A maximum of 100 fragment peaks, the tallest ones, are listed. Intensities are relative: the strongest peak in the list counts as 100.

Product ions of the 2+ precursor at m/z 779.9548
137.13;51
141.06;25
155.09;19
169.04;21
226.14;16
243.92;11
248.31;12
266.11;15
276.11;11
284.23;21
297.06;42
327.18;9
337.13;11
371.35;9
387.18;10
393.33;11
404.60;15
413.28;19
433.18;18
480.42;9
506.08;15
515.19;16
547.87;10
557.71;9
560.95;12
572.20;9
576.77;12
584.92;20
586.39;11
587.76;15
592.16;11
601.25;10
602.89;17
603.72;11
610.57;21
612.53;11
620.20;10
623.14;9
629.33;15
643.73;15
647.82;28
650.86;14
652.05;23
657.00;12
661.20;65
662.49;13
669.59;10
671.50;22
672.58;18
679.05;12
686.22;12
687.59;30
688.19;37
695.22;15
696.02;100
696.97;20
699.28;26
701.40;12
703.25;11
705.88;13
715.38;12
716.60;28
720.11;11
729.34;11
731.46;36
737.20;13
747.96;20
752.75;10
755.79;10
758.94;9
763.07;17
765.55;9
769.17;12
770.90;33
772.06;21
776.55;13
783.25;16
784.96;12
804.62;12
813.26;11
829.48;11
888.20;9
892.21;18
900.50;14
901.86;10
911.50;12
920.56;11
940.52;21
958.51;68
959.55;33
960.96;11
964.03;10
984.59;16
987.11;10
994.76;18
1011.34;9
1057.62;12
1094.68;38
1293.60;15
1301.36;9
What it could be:
- PAPAQK[+8.0142]PAQLK[+8.0142]EEK[+8.0142], near certain
Modified residues: a heavy SILAC label on K6, a heavy SILAC label on K11 and a heavy SILAC label on K14; Intensity explained: 30%; Backbone bonds with an ion: 10 of 13
Labelled peaks: y12++ 696.02 | y8+ 958.51 | y1-H2O+ 137.13 | y9+ 1094.68 | y13++ 731.46 | p-H2O++ 770.90 | y8+ 13C 959.55 | a2+ 141.06 | b2+ 169.04 | y2+ 284.23 | y3+ 413.28 | y1+ 155.09 | b3+ 266.11 | y11+ 1293.60 | y5+ 662.49 | b4+ 337.13 | b6+ 601.25 | y9++ 547.87

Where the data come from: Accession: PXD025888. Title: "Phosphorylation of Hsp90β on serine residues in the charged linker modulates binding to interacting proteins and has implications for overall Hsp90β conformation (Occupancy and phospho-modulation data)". Source organism: Homo sapiens. Instrument | Orbitrap Fusion. The fragment scans are low resolution (about ±0.5 m/z).